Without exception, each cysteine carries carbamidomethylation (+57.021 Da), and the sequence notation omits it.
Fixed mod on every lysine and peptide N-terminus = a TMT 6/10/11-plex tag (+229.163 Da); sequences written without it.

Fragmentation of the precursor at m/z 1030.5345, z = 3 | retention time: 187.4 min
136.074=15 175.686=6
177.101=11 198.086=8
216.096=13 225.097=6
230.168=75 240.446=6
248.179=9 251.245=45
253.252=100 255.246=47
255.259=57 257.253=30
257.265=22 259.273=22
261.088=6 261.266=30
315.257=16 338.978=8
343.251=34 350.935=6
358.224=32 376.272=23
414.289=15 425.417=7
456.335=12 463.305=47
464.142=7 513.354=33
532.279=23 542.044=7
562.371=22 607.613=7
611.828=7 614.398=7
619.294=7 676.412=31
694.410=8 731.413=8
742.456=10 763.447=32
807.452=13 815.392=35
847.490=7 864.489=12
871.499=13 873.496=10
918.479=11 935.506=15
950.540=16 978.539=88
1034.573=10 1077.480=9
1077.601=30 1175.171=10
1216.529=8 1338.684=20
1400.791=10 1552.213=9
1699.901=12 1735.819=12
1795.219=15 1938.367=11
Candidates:
- ILGYSTNVMEVGFNTEGLQNMVSK, very high
Mods: only the fixed ones
Formula: C130[13C]8H223N31[15N]2O42S2
Monoisotopic mass: 3088.5979 Da
Matched intensity: 41%
Bond coverage: 13 of 23
Protein: Vitellogenin (MGAL_10B083961, A0A8B6F3S5)
Residues: 761-784
Organism: Mytilus galloprovincialis
Precursor neutral mass: 3088.582 Da
Peak annotations: 136.074 = imm Y | 230.168 = cleaved tag | 315.257 = a1 | 343.251 = b1 | 376.272 = y1 | 456.335 = b2 | 463.305 = y2 | 513.354 = b3 | 562.371 = y3 | 676.412 = b4 | 763.447 = b5 | 807.452 = y5 | 864.489 = b6 | 918.479 = y6-NH3 | 935.506 = y6 | 950.540 = a7 | 978.539 = b7 | 1077.601 = b8

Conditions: Material from Mytilus galloprovincialis was analysed. The sample: material: oocytes; multiplexed conditions: seawater control, DMSO 1.5 M, ethylene glycol 1.5 M, each cryoprotectant with flash freezing or monitored slow freezing; fraction: 7. Digestion: trypsin. The spectra were recorded on LTQ Orbitrap Elite.